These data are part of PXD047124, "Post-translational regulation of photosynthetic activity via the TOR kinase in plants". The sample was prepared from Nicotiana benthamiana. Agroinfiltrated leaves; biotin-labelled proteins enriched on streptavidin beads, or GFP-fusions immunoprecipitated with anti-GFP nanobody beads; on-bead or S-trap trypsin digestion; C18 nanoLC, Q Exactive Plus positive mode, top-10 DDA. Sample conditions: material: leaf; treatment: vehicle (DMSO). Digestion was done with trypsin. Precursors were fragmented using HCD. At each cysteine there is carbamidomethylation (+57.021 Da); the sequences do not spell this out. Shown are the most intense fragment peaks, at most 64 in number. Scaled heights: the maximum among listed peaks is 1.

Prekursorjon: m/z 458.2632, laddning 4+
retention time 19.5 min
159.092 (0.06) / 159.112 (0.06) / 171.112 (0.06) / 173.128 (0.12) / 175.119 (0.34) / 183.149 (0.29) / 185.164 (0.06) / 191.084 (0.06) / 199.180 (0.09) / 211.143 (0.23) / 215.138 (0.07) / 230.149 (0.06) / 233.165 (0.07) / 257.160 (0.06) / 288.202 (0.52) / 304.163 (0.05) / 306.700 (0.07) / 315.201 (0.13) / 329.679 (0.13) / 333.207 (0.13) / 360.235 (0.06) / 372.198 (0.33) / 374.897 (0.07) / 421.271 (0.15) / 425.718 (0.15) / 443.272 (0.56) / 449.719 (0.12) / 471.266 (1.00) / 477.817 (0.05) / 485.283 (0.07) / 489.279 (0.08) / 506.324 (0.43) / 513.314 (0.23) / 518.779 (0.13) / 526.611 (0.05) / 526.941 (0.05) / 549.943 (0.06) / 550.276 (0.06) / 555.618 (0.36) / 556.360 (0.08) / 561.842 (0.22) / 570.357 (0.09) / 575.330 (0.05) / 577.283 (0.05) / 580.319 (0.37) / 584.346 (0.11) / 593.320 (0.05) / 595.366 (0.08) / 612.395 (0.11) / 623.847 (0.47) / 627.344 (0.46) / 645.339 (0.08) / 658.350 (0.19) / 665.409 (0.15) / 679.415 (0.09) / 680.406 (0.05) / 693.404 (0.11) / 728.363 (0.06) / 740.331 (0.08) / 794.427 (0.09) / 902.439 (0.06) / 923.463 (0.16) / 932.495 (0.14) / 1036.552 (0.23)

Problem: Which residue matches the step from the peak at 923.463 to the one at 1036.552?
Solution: The gap amounts to 113.089; the matching residue is leucine or isoleucine (L/I) at residue mass 113.084.

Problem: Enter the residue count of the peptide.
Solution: The peptide is 16 residues long.

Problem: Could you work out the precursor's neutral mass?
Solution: 1829.024 Da; that is (m/z − 1.00728) times 4.

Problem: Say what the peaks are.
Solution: y(3) = 315.201, b(3) = 372.198, a(4) = 443.272, b(4) = 471.266, y(9)(2+) = 518.779, b(5) = 584.346, y(11)(2+) = 623.847, y(7) = 794.427, y(8) = 923.463, y(9) = 1036.552

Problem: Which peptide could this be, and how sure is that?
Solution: RTNVIPIIEDARHPAK
Assignment confidence: 99%

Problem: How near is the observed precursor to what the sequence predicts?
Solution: With a calculated m/z of 458.2641, the error comes to -1.9 ppm.

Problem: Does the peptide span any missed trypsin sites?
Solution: 2 left uncut: after R1 and R12.